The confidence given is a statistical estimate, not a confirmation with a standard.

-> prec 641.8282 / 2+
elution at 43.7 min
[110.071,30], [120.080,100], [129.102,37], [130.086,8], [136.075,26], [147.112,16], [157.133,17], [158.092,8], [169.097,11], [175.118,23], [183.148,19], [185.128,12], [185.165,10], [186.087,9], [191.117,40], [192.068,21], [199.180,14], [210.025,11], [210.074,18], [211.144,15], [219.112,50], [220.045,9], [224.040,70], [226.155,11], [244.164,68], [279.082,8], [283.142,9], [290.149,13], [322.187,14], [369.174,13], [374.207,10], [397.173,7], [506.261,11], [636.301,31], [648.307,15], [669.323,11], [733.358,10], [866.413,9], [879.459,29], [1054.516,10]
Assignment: FAANPLYFDPK
Confidence in the match: 0.99
Modified residues: none
Monoisotopic mass: 1281.6394 Da
Backbone bonds with an ion: 7 of 10
Precursor neutral mass: 1281.642 Da
Specificity: one end was not made by the enzyme
Labelled peaks: F immonium = 120.08, y1-H2O = 129.10, y1-NH3 = 130.09, Y immonium = 136.08, y1 = 147.11, int(AN-CO) = 158.09, int(PL-CO) = 183.15, int(AN) = 186.09, a2 = 191.12, int(PL) = 211.14, b2 = 219.11, y2-H2O = 226.16, y2 = 244.16, b3 = 290.15, int(PLY) = 374.21, y4 = 506.26, int(PLYFD) = 636.30, y5 = 669.32, int(PLYFDP) = 733.36, y7 = 879.46

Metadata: Digestion protease: trypsin. Mass spectrometer: Q Exactive HF.